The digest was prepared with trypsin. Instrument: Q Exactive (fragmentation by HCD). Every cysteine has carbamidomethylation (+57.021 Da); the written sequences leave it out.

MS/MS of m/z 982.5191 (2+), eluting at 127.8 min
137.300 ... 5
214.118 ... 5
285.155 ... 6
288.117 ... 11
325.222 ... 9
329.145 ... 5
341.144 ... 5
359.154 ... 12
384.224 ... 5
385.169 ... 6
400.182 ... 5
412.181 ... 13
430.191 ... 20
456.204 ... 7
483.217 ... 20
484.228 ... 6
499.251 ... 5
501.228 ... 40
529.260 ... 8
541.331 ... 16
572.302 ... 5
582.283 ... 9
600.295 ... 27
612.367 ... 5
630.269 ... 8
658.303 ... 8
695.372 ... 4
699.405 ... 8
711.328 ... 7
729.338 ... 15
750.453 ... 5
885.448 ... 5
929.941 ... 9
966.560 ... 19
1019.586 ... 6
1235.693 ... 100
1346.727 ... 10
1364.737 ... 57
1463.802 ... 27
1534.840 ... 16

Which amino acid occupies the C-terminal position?
The residue is threonine (T).

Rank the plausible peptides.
{"TDAAAAVEPTAPAVSAPVKPT": "very strong, 99%"}

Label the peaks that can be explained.
y13 1235.693
y14 1364.737
b6 501.228
y15 1463.802
b7 600.295
b6-18 483.217
b5 430.191
y10 966.560
y5 541.331
y16 1534.840
b8 729.338
b5-18 412.181
b4 359.154
b3 288.117
y14-18 1346.727
b7-18 582.283
internal-PVK 325.222
y7 699.405
b8-18 711.328
y11-18 1019.586
internal-AAAA 285.155
internal-DAAA 329.145
y6 612.367
internal-AAA 214.118
a7 572.302
b4-18 341.144